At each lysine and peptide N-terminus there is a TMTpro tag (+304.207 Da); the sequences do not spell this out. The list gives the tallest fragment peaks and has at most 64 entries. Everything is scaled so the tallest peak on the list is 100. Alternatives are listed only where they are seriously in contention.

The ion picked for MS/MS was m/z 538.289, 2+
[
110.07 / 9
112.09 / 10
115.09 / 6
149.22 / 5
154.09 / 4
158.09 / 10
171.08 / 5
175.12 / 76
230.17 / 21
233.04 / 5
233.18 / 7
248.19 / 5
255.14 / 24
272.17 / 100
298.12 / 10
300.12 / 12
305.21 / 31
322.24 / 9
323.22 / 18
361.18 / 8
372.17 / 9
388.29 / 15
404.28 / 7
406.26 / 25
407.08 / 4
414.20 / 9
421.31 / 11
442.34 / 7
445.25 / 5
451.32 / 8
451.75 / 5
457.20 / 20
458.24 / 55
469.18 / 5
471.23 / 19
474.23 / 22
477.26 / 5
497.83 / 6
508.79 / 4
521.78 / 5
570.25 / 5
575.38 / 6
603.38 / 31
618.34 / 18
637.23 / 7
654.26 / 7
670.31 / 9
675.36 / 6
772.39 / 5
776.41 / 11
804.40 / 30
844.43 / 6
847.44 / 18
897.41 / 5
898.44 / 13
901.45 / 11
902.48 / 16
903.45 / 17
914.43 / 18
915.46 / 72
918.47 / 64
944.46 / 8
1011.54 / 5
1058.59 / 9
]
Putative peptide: TPDGEPR
Match probability: 95%
Could also be: none close
Modifications: only the fixed ones
Calculated monoisotopic mass: 1074.5630 Da
Explained intensity: 40%
Source protein: KN motif and ankyrin repeat domain-containing protein 3 (Kank3, Q9Z1P7)
Residues: 292-298
Measured neutral mass: 1074.563 Da
Residues whose order the peaks leave open: P2-D3
Matched peaks: 112.09 [immonium R-NH3], 158.09 [y1-NH3], 175.12 [y1], 255.14 [y2-NH3], 272.17 [y2], 305.21 [whole tag], 406.26 [b1], 458.24 [y4], 618.34 [b3], 670.31 [y6], 675.36 [b4], 776.41 [a5], 804.40 [b5]

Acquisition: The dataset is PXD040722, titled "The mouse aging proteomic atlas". Sampled organism(s): Mus musculus. Experimental condition: strain: C57BL/6J; genotype: wild type; mixed in run: ages 6, 15, 24 and 30 months. The digesting enzyme was trypsin. Instrument for these spectra: Orbitrap Fusion Lumos.